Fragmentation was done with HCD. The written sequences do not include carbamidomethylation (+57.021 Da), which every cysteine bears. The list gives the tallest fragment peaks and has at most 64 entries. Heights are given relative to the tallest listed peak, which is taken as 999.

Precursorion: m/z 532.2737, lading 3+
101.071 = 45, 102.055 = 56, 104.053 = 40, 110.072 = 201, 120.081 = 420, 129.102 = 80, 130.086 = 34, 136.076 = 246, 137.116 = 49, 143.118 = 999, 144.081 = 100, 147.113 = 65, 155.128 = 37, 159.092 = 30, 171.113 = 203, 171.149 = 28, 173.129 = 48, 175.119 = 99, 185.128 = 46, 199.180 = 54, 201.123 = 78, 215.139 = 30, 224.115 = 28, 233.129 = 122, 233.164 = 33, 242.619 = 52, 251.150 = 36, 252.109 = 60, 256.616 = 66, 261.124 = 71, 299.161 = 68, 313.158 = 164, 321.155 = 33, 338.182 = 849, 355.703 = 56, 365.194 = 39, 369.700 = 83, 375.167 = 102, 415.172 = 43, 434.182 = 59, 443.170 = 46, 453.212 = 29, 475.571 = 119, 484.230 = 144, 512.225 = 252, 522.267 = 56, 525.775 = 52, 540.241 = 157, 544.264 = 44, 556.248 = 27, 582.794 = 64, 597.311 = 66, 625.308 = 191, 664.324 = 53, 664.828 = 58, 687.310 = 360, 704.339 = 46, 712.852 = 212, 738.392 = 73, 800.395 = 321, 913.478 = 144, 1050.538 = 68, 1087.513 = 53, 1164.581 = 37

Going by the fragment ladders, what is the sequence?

Charge 3+ and m/z 532.2737 put the neutral mass of the precursor at 1593.799 Da.

From the C-terminus, the y series, with water plus one proton (19.018) as its origin:
y1 175.119: +156.101 = R
y2 338.182: +163.063 = Y
y3 453.212: +115.030 = D
y4 540.241: +87.029 = S
y5 687.310: +147.069 = F
y6 800.395: +113.085 = L/I
y7 913.478: +113.083 = L/I
y8 1050.538: +137.060 = H
y9 1164.581: +114.043 = N
Delta mass, final y ion to intact peptide (MH+): 430.23 = a stretch of undetermined residues

So far the sequence reads [430.23 Da]NHLLFSDYR, with masses in place of the unread parts. Leu and Ile weigh the same, so both are written L.

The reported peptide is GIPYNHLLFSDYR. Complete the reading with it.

GIPY accounts for the 430.23 gap (calc. 430.222).
The whole peptide comes to 1593.794 Da, against 1593.799 measured.

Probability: 99%
Ions assigned: imm(H) at 110.072, imm(F) at 120.081, imm(Y) at 136.076, a2 at 143.118, b2 at 171.113, y1 at 175.119, internal NH-CO at 224.115, internal PY-CO at 233.129, internal HL at 251.150, internal NH at 252.109, internal PY at 261.124, y2-NH3 at 321.155, y2 at 338.182, internal NHL at 365.194, internal PYN at 375.167, internal YNH at 415.172, y3 at 453.212, y11^3 at 475.571, internal PYNH at 512.225, y8^2 at 525.775, y4 at 540.241, y9^2 at 582.794, internal PYNHL at 625.308, y10^2 at 664.324, y10^2 isotope at 664.828, y5 at 687.310, y11-NH3^2 at 704.339, y11^2 at 712.852, internal PYNHLL at 738.392, y6 at 800.395, y7 at 913.478, y8 at 1050.538, y9 at 1164.581